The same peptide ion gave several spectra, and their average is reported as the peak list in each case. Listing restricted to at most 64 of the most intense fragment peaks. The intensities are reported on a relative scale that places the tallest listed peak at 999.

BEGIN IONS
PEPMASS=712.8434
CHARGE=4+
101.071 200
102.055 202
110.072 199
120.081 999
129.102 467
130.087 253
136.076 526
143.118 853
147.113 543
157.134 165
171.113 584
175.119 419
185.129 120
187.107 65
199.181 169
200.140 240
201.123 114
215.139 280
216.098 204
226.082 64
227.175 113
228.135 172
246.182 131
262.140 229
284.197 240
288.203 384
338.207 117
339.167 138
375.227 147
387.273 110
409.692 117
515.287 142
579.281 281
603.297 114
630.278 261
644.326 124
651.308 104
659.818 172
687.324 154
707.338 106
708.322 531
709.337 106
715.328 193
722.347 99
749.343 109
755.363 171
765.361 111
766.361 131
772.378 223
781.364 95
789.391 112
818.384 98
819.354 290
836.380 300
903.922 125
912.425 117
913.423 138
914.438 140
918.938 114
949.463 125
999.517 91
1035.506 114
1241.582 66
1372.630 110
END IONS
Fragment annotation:
147.113: y1 +K
246.182: y2 +V
375.227: y3 +E
579.281: y5 +GM[Oxidation]
708.322: y6 +E
836.380: y7 +Q
949.463: y8 +L
171.113: b2 +AV
284.197: b3 +I
651.308: b12^2
715.328: b13^2 +Q
129.102: y1-18
130.087: y1-17
515.287: y5-64
644.326: y6-64
772.378: y7-64
819.354: y7-17
409.692: y7-18^2
143.118: a2
101.071: imm Q
102.055: imm E
709.337: y6 M+1
Peptide call: AVIESENSAERDQLLEN[Deamidated]LQEGM[Oxidation]EVK
Certainty: 60%
Could also be: AVIESEN[Deamidated]SAERDQLLENLQEGM[Oxidation]EVK, 30%
Organism: Escherichia coli

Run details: Sample source (organism): Escherichia coli. Fragmentation mode: HCD.